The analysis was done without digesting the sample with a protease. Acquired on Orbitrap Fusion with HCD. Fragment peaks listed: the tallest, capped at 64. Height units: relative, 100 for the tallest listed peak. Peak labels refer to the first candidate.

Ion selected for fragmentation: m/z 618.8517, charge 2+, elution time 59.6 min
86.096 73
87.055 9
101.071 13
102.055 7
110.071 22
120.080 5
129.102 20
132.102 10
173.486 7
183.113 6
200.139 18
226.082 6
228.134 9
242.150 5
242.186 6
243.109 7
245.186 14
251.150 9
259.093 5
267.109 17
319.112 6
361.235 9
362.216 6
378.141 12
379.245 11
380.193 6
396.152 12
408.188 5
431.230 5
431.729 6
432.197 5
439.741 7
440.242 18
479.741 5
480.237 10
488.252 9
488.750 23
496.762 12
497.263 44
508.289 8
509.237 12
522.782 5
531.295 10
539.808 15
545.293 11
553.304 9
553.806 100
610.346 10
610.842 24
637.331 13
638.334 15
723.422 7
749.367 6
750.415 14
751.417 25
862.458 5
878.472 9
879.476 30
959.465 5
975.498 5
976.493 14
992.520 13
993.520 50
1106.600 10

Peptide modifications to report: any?
None to report.

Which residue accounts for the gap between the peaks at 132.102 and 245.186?
The residue mass of leucine or isoleucine (L/I) is 113.084, which matches the gap of 113.084.

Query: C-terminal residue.
Residue: leucine or isoleucine (L/I).

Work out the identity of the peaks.
132.10 y1 +I | 245.19 y2 +L | 242.19 b2 +KL | 379.25 b3 +H | 508.29 b4 +E | 637.33 b5 +E | 750.42 b6 +I | 878.47 b7 +Q | 439.74 b7²⁺ | 992.52 b8 +N | 496.76 b8²⁺ | 553.30 b9²⁺ +L | 361.24 b3-H2O | 362.22 b3-NH3 | 431.23 b7-NH3²⁺ | 975.50 b8-NH3 | 488.25 b8-NH3²⁺ | 378.14 internal HEE-H2O | 380.19 internal LHE | 396.15 internal HEE | 509.24 internal LHEE | 86.10 immonium L/I | 87.06 immonium N | 101.07 immonium Q | 102.06 immonium E | 110.07 immonium H

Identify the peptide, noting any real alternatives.
KLHEEIQNLI
ID confidence: confident, 99%